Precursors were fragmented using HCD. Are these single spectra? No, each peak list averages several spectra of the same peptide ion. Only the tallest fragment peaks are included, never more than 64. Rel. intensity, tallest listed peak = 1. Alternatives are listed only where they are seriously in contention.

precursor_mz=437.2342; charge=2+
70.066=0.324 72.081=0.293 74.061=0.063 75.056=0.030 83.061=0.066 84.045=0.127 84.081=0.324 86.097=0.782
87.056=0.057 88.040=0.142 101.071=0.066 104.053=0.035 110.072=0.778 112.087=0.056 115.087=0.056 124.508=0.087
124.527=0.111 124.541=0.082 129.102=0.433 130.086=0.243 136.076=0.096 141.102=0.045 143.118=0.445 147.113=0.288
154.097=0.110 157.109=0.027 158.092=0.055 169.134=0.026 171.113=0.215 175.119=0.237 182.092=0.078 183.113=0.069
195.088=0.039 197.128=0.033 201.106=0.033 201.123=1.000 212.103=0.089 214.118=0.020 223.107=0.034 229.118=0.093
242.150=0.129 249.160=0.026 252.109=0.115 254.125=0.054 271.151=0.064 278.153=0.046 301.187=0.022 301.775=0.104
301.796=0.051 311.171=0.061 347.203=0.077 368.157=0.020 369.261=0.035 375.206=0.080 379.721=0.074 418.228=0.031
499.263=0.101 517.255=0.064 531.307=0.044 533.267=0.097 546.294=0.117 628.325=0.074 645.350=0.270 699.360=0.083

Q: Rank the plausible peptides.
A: DLNRPMK
Posterior probability: 99%

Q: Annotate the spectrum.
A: 147.113 = y1 | 278.153 = y2 | 375.206 = y3 | 531.307 = y4 | 645.350 = y5 | 379.721 = y6++ | 229.118 = b2 | 499.263 = b4 | 129.102 = y1-H2O | 130.086 = y1-NH3 | 628.325 = y5-NH3 | 88.040 = a1 | 201.123 = a2 | 70.066 = immonium P | 84.081 = immonium K-NH3 | 86.097 = immonium L/I | 87.056 = immonium N | 104.053 = immonium M | 112.087 = immonium R-NH3

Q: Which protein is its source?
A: Fumarate hydratase class I, aerobic (fumA, P0AC33), residues 362 to 368 (other genes whose proteins hold it: 1).

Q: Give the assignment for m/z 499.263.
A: Peak at m/z 499.263, assigned b4: the first 4 residues (DLNR), charge 1+.

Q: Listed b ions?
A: b2 and b4.

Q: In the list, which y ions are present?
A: y1, y2, y3, y4, y5 and y6.